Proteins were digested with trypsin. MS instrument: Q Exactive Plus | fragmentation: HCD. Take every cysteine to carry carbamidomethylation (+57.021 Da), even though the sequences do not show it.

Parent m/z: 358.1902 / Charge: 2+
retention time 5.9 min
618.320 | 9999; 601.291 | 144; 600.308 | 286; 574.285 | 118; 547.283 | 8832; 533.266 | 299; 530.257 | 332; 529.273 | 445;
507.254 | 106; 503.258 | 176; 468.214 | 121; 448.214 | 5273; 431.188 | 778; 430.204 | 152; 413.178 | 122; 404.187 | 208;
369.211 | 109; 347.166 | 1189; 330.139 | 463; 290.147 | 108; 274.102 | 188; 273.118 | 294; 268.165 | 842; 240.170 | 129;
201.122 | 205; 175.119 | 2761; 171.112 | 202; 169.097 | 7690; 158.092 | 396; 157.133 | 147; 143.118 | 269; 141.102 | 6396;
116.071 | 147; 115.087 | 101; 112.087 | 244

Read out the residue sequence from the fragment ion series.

Precursor at m/z 358.1902 and 2+, hence neutral mass 714.366 Da.

The y series is read from the C-terminus and starts from water plus a proton (19.018):
y1 175.119: +156.101 = R
y2 290.147: +115.028 = D
y3 347.166: +57.019 = G
y4 448.214: +101.048 = T
y5 547.283: +99.069 = V
y6 618.320: +71.037 = A
The gap from the last y ion to the whole peptide (MH+) is 97.05, which corresponds to P

Start at 1.007 (a proton) and follow the b series from the N-terminus:
b2 169.097: +168.090 = tentatively A + P, order unknown
b3 268.165: +99.068 = V
b4 369.211: +101.046 = T
Taking water and the last b ion from MH+ leaves 328.15 = residues not identified by this step

PAVTGDR, calculated mass 714.366 Da, is the peptide that was matched.

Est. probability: 99%
Assignments: 175.119 (y1); 290.147 (y2); 347.166 (y3); 448.214 (y4); 547.283 (y5); 618.320 (y6); 169.097 (b2); 268.165 (b3); 369.211 (b4); 158.092 (y1-17); 273.118 (y2-17); 330.139 (y3-17); 430.204 (y4-18); 431.188 (y4-17); 529.273 (y5-18); 530.257 (y5-17); 600.308 (y6-18); 601.291 (y6-17); 141.102 (a2); 240.170 (a3); 143.118 (internal AV-28); 171.112 (internal AV); 201.122 (internal VT); 274.102 (internal TGD); 112.087 (imm R-17)